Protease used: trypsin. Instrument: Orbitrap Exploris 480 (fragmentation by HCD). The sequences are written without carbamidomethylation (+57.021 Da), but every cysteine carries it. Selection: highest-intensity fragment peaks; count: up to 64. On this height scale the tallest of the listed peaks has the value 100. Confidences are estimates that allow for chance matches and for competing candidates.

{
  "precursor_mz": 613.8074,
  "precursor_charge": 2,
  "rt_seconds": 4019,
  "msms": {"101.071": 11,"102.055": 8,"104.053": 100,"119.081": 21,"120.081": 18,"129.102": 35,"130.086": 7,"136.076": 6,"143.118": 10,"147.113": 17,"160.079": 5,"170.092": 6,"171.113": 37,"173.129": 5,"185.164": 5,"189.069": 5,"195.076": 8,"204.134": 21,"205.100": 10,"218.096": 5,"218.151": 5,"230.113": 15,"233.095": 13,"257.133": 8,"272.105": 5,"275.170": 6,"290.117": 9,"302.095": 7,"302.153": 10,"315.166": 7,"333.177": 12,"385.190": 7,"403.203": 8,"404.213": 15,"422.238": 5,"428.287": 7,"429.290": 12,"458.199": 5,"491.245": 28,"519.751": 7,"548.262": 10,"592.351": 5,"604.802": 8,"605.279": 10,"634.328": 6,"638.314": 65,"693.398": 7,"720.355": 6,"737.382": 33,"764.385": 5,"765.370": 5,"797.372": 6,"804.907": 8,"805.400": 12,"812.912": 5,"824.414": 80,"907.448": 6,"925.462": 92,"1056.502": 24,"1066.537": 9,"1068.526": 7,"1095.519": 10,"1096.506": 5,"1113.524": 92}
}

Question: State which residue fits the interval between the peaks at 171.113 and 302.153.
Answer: The observed gap, 131.040, agrees with the residue mass of methionine (M), 131.040.

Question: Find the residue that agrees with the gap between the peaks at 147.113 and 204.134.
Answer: The gap is 57.021, which matches glycine (G), residue mass 57.021.

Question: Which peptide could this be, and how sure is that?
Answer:
1. IGMTSVFSAEGK [very high]

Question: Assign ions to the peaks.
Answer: 104.053 imm(M); 925.462 y9+; 1113.524 y11+; 824.414 y8+; 638.314 y6+; 171.113 b2+; 129.102 y1-H2O+; 737.382 y7+; 491.245 y5+; 1056.502 y10+; 204.134 y2+; 120.081 imm(F); 147.113 y1+; 404.213 y4+; 233.095 int MT; 333.177 y3+; 302.153 b3+; 1095.519 y11-H2O+; 143.118 a2+; 205.100 int MT-CO; 548.262 y11-H2O++; 290.117 int GMT; 403.203 b4+; 604.802 precursor-H2O++; 102.055 imm(E); 130.086 y1-NH3+; 519.751 y10-H2O++; 385.190 b4-H2O+; 315.166 y3-H2O+; 907.448 y9-H2O+; 720.355 y7-NH3+; 272.105 int GMT-H2O; 1096.506 y11-NH3+; 189.069 int GM

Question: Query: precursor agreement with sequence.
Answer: The theoretical m/z is 613.8079, which gives an error of -0.8 ppm.